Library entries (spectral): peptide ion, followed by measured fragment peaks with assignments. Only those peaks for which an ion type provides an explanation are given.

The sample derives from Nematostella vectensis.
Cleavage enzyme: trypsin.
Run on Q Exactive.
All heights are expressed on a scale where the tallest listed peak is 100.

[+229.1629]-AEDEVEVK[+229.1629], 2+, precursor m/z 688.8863
230.169 100 tag ion
273.211 13 a1
301.206 20 b1
376.274 52 y1
402.253 7 a2
430.248 17 b2
475.342 32 y2
545.275 51 b3
604.385 17 y3
674.316 33 b4
703.452 14 y4
773.384 22 b5
832.494 27 y5
902.427 46 b6
947.521 13 y6
1001.495 24 b7
1076.565 12 y7
ID confidence: 99%